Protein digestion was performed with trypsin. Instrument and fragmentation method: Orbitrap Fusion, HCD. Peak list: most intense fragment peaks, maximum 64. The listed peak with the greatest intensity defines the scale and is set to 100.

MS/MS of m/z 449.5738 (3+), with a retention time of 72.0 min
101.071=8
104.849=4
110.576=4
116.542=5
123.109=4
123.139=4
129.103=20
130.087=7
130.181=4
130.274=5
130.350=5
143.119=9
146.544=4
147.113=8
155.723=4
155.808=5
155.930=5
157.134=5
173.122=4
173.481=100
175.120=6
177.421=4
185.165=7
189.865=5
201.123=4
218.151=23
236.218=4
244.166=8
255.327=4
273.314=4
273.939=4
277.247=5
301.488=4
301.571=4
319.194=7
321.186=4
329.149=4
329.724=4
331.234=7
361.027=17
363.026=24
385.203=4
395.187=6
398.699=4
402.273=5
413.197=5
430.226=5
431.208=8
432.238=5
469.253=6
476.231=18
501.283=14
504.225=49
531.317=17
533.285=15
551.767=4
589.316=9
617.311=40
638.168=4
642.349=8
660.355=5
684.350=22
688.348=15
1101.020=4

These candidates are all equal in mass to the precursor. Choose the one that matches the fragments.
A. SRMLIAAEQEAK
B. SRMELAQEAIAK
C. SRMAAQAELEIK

Choice B (SRMELAQEAIAK). Per candidate, the matched b and y ions number 3 for A, 8 for B and 1 for C.

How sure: 0.99
Interpreted peaks:
- 147.113: y1
- 218.151: y2
- 331.234: y3
- 402.273: y4
- 531.317: y5
- 504.225: b4
- 617.311: b5
- 688.348: b6
- 129.103: y1-H2O
- 130.087: y1-NH3
- 201.123: y2-NH3
- 642.349: y6-NH3
- 321.186: y6-H2O++
- 476.231: a4
- 589.316: a5
- 660.355: a6
- 329.149: internal AQE
- 101.071: imm. Q